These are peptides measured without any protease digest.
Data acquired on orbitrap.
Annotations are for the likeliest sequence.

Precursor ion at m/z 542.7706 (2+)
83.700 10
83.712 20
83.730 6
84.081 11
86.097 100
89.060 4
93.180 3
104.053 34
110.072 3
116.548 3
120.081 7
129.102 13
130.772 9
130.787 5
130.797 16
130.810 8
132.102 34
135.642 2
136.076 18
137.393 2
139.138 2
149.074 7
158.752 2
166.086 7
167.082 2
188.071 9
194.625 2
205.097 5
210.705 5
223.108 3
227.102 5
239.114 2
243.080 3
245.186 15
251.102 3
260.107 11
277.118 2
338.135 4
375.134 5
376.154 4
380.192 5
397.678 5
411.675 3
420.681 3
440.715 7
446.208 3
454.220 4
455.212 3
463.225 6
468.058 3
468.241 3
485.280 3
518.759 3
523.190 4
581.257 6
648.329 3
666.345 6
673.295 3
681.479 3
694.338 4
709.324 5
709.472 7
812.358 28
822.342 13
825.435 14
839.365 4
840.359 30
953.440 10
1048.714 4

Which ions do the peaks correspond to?
132.102 -> y1; 245.186 -> y2; 825.435 -> y7; 260.107 -> b2; 375.134 -> b3; 840.359 -> b7; 420.681 -> b7 2+; 953.440 -> b8; 468.241 -> y8-H2O 2+; 243.080 -> b2-NH3; 822.342 -> b7-H2O; 411.675 -> b7-H2O 2+; 812.358 -> a7; 223.108 -> int(SY-CO); 251.102 -> int(SY); 338.135 -> int(SSY); 84.081 -> K-NH3 immonium; 86.097 -> L/I immonium; 104.053 -> M immonium; 136.076 -> Y immonium

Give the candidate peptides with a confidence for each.
MQDKSSYLL [90%]

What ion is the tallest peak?
It is L/I immonium at m/z 86.097: the immonium ion of leucine or isoleucine.

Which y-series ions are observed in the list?
y1, y2 and y7.

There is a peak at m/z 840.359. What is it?
The annotation at m/z 840.359 is b7, which stands for the first 7 residues (MQDKSSY), charge 1+.